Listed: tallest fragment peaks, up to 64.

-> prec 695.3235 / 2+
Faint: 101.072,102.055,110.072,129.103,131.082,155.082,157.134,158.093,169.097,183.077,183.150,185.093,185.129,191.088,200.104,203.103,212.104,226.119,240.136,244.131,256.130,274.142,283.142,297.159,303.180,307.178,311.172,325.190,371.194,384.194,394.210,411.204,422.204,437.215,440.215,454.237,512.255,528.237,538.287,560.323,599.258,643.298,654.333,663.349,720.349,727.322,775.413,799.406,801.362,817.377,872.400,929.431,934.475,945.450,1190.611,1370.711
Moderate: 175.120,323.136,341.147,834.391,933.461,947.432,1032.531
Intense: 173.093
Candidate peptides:
  TTAAGAGMGTAGAAGAPG	probable
Modified residues: none
Theoretical neutral mass: 1388.6354 Da
Mass error: -2.1 ppm
Share of listed intensity explained: 50%
Protein match: PRC-barrel domain protein (SRIMR7_11620, A0ABY3YY85)
Measured neutral mass: 1388.632 Da
Specificity: one end was not made by the enzyme
Order taken from the database: A4-G12, A13-G15, P17-G18
Peak assignments: 173.093 -> y2; 244.131 -> y3; 203.103 -> b2; 274.142 -> b3; 947.432 -> b12; 155.082 -> y2-18; 226.119 -> y3-18; 283.142 -> y4-18; 185.093 -> b2-18; 256.130 -> b3-18; 384.194 -> b5-18; 512.255 -> b7-18; 801.362 -> b10-18; 872.400 -> b11-18; 169.097 -> int. AP; 200.104 -> int. AAG; 297.159 -> int. AGAP

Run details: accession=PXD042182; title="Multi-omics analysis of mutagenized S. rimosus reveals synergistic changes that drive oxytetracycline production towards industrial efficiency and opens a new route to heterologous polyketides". The sample was sourced from Streptomyces rimosus subsp. rimosus. For digestion, trypsin was used. The instrument used was Q Exactive HF. The software merged each recognised isotope cluster into one peak at charge 1.